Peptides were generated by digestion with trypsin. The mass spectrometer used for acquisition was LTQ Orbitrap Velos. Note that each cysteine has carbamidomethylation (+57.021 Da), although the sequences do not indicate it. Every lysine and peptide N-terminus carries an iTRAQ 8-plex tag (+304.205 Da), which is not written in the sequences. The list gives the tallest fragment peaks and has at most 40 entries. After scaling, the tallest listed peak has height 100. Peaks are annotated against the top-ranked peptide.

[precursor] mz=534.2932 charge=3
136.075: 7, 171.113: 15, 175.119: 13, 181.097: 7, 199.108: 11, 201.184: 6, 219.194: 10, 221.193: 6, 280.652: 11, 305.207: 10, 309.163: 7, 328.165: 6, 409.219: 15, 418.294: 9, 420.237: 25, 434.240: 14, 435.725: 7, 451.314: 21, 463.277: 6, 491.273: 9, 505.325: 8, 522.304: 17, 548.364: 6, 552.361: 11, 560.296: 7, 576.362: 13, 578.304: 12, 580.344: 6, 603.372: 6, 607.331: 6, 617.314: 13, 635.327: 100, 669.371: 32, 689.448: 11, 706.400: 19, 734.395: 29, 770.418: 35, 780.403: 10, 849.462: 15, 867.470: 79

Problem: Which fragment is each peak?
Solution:
- b4, 635.327
- y7, 867.470
- y6, 770.418
- y5, 669.371
- b5, 734.395
- b1, 420.237
- a5, 706.400
- y4, 522.304
- int. PT-CO, 171.113
- y7-H2O, 849.462
- y3, 409.219
- y7 2+, 434.240
- y1, 175.119
- b4-H2O, 617.314
- b3, 578.304
- int. PT, 199.108
- b2, 491.273
- b3-H2O, 560.296
- int. PT-H2O, 181.097
- a4, 607.331
- a2, 463.277

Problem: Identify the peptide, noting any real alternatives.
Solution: DASGVPTFLFSR
Confidence: secure

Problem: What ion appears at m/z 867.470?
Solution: m/z 867.470 is y7: the last 7 residues (PTFLFSR), charge 1+.